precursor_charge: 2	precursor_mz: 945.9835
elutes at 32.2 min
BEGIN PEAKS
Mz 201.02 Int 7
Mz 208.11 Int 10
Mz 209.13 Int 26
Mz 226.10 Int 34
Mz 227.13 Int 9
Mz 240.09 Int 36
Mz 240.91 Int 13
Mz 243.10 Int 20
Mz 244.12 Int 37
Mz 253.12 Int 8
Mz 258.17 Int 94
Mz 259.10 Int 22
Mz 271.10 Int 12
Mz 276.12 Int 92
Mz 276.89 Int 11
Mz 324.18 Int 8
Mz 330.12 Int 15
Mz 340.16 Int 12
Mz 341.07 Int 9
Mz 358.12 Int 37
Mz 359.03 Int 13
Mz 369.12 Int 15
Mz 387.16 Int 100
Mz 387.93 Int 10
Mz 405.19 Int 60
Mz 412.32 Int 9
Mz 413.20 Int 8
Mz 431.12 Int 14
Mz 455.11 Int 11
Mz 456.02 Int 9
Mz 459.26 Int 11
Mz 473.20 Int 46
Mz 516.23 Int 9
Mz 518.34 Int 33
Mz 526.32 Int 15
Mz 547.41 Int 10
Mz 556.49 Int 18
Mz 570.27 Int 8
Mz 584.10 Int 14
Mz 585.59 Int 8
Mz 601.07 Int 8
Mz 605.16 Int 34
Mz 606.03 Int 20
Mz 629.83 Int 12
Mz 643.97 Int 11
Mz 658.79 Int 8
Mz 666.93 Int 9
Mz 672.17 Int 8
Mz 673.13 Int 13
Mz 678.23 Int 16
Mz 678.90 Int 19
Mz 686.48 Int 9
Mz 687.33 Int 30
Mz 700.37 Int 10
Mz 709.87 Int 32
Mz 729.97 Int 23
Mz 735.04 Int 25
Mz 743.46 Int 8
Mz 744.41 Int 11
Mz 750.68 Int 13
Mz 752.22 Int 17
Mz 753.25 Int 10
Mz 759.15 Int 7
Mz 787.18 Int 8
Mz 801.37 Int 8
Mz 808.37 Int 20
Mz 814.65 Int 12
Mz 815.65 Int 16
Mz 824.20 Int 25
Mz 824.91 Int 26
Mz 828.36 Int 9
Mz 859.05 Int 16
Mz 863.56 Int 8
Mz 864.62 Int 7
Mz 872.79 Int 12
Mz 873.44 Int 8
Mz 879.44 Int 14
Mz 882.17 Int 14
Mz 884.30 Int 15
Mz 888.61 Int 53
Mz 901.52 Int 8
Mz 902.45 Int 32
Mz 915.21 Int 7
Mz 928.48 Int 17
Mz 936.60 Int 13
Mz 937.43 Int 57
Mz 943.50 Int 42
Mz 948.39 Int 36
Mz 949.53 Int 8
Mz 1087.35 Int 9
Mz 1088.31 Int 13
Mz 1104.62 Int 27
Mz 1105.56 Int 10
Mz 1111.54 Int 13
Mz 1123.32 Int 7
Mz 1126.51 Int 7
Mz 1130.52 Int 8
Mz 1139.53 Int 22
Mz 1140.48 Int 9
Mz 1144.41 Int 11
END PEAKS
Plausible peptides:
* DKNDQSVRPVFSIEEK, 99%
Mods: none; Calculated mass: 1889.9483 Da; Backbone bonds with an ion: 11 of 15; Protein: Uncharacterized lipoprotein YjhA (yjhA, O34725); Species: Bacillus subtilis; Neutral mass: 1889.952 Da; Residues the ladder does not order: Q5-V7, P9-V10, E15-K16
Fragment assignments:
| m/z | ion |
|---|---|
| 226.10 | b2-18 |
| 244.12 | b2 |
| 258.17 | y2-18 |
| 276.12 | y2 |
| 330.12 | a3 |
| 340.16 | b3-18 |
| 358.12 | b3 |
| 359.03 | b3 M+1 |
| 387.16 | y3-18 |
| 405.19 | y3 |
| 455.11 | b4-18 |
| 473.20 | b4 |
| 518.34 | y4 |
| 605.16 | y5 |
| 687.33 | b12^2 |
| 709.87 | y12^2 |
| 752.22 | y6 |
| 753.25 | y6 M+1 |
| 888.61 | y15^2 |
| 937.43 | prec-18^2 |
| 943.50 | b8 |
| 948.39 | y8 |
| 949.53 | y8 M+1 |
| 1104.62 | y9 |
| 1105.56 | y9 M+1 |
| 1139.53 | b10 |
| 1140.48 | b10 M+1 |

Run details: Source organism: Bacillus subtilis subsp. subtilis NCIB 3610 = ATCC 6051 = DSM 10. Sample conditions: strain: NCIB 3610; material: pellicle biofilm cells; time: 28 h. The proteins underwent trypsin digestion. Ions fragmented via HCD. Expect fragment mass errors of up to 0.5 m/z.